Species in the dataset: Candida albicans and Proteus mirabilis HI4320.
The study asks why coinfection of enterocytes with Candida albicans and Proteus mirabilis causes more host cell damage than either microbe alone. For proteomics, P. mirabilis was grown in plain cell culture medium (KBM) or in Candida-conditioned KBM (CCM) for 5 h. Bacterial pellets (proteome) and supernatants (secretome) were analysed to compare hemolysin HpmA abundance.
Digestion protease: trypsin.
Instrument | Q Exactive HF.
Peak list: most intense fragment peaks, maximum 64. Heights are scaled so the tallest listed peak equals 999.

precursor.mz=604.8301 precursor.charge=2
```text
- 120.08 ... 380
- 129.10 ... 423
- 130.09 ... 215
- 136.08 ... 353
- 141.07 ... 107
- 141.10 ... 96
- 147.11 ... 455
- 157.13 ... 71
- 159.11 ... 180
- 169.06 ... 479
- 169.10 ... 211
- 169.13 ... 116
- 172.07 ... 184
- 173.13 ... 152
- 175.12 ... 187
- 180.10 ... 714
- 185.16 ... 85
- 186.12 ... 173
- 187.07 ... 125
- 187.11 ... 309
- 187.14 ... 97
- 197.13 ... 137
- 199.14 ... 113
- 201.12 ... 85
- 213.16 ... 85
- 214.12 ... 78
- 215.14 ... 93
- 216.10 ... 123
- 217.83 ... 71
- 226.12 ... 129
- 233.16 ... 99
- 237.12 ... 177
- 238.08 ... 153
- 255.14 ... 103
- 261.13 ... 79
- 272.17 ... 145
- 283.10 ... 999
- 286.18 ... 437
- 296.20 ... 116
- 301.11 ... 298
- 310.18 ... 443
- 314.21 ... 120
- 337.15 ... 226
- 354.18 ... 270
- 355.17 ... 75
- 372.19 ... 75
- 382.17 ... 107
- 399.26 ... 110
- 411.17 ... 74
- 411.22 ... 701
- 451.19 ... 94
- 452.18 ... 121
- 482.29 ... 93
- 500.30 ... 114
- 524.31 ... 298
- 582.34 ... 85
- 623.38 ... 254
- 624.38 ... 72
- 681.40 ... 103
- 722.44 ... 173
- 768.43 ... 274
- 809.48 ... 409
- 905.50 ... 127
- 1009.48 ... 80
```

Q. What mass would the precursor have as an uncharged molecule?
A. 1207.646 Da, calculated as (m/z − 1.00728) × 2.

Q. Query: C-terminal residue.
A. K = lysine.

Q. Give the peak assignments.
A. b(3)-H2O = 283.10; y(3) = 411.22; b(2)-H2O = 169.06; y(1) = 147.11; y(2) = 310.18; internal-VSV = 286.18; y(1)-H2O = 129.10; y(7) = 809.48; Imm-Y = 136.08; internal-VS = 187.11; b(3) = 301.11; y(4) = 524.31; y(5) = 623.38; y(1)-NH3 = 130.09; internal-VS-H2O = 169.10; internal-GN = 172.07; internal-VS-CO = 159.11; internal-NV-CO = 186.12; y(6) = 722.44; internal-IT-H2O = 197.13; b(2) = 187.07; internal-VIT = 314.21; internal-VIT-H2O = 296.20; internal-VV = 199.14; internal-SVVI = 399.26; b(4)-H2O = 382.17; internal-IT-CO = 187.14; internal-IT = 215.14; internal-VI-CO = 185.16; internal-VI = 213.16; internal-NV = 214.12

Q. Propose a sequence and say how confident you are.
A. EGNVSVVITYK, 0.99

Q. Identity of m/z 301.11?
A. The signal at m/z 301.11 is annotated b(3): the first 3 residues (EGN), charge 1+.

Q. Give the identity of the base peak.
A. You are looking at b(3)-H2O at m/z 283.10, which corresponds to the first 3 residues (EGN), charge 1+ after loss of water.

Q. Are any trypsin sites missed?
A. It has none.

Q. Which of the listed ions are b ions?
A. b2 and b3.